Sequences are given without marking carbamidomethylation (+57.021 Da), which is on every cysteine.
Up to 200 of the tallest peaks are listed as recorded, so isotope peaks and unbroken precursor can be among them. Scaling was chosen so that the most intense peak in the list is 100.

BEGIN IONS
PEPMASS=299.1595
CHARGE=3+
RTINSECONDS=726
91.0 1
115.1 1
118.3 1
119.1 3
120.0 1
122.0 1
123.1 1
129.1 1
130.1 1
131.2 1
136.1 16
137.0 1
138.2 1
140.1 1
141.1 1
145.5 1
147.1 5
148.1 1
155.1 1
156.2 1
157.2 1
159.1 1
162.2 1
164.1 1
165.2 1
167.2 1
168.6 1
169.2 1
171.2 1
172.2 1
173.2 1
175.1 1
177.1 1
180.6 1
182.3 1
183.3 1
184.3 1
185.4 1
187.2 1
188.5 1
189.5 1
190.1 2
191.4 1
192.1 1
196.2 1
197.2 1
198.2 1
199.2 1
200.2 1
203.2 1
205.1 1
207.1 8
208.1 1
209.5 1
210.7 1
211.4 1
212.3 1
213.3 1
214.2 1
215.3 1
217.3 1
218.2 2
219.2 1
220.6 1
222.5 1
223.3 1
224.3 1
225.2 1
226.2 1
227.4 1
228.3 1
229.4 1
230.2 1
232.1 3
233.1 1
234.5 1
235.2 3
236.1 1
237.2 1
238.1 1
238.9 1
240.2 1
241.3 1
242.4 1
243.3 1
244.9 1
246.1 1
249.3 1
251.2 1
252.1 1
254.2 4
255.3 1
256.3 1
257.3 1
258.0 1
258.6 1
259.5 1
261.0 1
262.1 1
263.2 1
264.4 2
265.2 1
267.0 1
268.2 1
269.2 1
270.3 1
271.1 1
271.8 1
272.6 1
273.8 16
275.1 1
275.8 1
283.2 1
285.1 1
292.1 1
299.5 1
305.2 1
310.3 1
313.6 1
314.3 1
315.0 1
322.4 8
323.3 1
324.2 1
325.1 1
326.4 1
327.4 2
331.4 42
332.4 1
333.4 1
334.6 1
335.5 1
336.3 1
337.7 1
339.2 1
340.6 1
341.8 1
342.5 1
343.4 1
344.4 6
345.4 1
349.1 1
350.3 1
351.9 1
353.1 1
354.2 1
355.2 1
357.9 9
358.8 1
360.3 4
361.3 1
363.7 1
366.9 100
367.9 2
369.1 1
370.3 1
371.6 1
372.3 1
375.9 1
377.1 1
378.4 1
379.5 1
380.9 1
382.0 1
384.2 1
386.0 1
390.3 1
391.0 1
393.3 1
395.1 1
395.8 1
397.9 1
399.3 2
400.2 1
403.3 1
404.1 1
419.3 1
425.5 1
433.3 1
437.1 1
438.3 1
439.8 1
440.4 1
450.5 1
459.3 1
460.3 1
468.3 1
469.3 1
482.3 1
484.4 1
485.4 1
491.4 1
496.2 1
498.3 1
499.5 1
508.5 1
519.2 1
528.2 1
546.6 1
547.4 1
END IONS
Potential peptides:
1. YADSVKGR | 0.99
Modifications: none; Intensity explained: 65%; Precursor neutral mass: 894.457 Da; Termini: one end was not made by the enzyme; Residues the ladder does not order: S4-V5, G7-R8
Fragment ions: imm. Y at 136.1, a2 at 207.1, y2 at 232.1, b2 at 235.2, y5²⁺ at 273.8, y6²⁺ at 331.4, y7-H2O²⁺ at 357.9, y3 at 360.3, y3 isotope at 361.3, y7²⁺ at 366.9

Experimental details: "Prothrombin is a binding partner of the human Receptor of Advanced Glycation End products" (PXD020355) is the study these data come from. The sample is from Homo sapiens. Cleaved with trypsin. Fragmentation: CID; instrument: LTQ Orbitrap. Expect fragment mass errors of up to 0.5 m/z.